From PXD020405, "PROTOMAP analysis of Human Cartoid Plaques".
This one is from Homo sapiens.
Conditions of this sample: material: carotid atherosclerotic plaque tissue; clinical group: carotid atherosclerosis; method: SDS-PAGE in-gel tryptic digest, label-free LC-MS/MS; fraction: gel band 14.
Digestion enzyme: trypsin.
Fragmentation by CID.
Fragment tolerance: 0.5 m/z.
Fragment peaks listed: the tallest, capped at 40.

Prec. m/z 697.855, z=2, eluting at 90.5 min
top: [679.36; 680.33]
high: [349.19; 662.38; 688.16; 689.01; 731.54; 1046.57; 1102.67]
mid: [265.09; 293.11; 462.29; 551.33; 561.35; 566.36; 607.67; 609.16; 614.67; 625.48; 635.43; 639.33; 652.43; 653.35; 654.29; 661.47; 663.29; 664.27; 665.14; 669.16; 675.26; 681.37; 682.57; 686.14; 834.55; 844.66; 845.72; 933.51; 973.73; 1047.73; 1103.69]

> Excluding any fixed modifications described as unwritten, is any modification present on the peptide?
Yes, as follows: acetylation on K6.

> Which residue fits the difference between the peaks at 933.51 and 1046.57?
Subtraction gives 113.06, which matches the residue mass of leucine or isoleucine (L/I) (113.08).

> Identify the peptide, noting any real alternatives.
YEEEIK[+42.0106]VLSDK - 90%

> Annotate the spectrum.
1102.67 -> y9, 689.01 -> prec-H2O++, 731.54 -> y6, 349.19 -> y3, 1046.57 -> b8, 551.33 -> b4, 462.29 -> y4, 561.35 -> y5, 1103.69 -> y9 M+1, 933.51 -> b7, 973.73 -> y8, 664.27 -> b5, 844.66 -> y7, 265.09 -> a2, 293.11 -> b2, 834.55 -> b6, 1047.73 -> b8 M+1

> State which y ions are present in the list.
y3, y4, y5, y6, y7, y8 and y9.

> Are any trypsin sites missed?
There are none.

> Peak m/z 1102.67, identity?
The signal at m/z 1102.67 corresponds to y9, namely the last 9 residues (EEIKVLSDK), charge 1+.

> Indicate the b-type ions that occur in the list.
b2, b4, b5, b6, b7 and b8.